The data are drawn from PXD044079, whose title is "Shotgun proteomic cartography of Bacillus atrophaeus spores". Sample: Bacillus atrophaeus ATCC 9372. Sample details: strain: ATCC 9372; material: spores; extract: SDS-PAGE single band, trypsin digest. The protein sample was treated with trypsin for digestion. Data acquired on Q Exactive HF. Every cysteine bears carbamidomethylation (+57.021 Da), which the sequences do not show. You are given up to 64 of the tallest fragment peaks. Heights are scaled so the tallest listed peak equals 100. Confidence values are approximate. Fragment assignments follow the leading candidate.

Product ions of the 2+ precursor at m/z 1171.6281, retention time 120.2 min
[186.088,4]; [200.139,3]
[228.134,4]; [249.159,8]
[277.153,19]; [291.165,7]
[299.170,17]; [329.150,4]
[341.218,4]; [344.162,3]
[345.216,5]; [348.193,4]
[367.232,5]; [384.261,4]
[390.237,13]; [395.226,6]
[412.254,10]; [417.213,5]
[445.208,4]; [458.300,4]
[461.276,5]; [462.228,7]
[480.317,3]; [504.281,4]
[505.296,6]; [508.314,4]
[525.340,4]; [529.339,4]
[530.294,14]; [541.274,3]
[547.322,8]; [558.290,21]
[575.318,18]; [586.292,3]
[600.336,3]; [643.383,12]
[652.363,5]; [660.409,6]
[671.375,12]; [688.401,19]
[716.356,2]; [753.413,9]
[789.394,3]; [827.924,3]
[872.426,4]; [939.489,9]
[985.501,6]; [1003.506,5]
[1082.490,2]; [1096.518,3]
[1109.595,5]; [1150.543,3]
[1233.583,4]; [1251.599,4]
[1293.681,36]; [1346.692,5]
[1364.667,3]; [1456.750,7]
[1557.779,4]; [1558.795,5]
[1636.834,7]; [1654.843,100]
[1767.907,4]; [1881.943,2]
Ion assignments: 291.165: y3 +GSK, 505.296: y5 +TI, 652.363: y6 +F, 753.413: y7 +T, 939.489: y8 +W, 1109.595: y10 +GL, 1293.681: y12 +PS, 1456.750: y13 +Y, 1557.779: y14 +T, 1654.843: y15 +P, 827.924: y15^2, 277.153: b2 +LY, 390.237: b3 +L, 461.276: b4 +A, 575.318: b5 +N, 688.401: b6 +I, 1636.834: y15-H2O, 558.290: b5-NH3, 671.375: b6-NH3, 249.159: a2, 547.322: a5, 660.409: a6, 186.088: internal AN, 200.139: internal NI-CO, 228.134: internal NI, 299.170: internal LAN, 348.193: internal YLA, 412.254: internal LANI, 541.274: internal PSGLW, 1558.795: y14 iso1
Possible sequences:
- LYLANIPTYPSGLWTFTIGSK (very strong, 99%)
Modified residues: none
Precursor mass error: +2.5 ppm
Bond coverage: 14 of 20
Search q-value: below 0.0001
Taxon: Bacillus atrophaeus